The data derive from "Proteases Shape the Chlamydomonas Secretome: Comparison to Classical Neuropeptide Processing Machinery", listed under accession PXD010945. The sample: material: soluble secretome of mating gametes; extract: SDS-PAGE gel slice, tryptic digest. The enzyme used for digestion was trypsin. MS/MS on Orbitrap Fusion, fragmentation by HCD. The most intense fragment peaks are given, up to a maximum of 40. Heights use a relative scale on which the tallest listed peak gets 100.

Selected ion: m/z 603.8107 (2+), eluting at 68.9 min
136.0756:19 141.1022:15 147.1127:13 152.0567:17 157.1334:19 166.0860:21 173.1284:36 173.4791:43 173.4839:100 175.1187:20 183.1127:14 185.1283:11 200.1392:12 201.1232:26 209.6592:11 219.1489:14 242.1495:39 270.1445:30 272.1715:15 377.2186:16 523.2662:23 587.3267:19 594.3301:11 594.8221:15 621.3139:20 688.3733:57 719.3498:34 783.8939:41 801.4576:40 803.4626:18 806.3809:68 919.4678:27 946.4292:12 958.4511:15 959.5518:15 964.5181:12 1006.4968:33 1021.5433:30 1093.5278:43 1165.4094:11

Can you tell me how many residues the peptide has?
Its length is 11 residues.

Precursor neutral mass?
Neutral mass: 1205.607 Da; formula: (m/z − 1.00728) × 2.

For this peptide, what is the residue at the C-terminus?
It is arginine (R).

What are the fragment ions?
[(175.12, "y1 +R"), (719.35, "y6"), (806.38, "y7 +S"), (919.47, "y8 +L"), (1006.50, "y9 +S"), (1093.53, "y10 +S"), (201.12, "b2 +IS"), (183.11, "b2-H2O"), (270.14, "b3-H2O"), (173.13, "a2")]

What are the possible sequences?
1. ISSLSGMENLR [0.99]

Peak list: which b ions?
b2.

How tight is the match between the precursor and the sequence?
Error in ppm: -0.5 (calculated m/z 603.8110).

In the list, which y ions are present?
y1, y6, y7, y8, y9 and y10.

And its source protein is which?
Dynein axonemal light chain 1 (LC1, Q9XHH2), residues 63 to 73.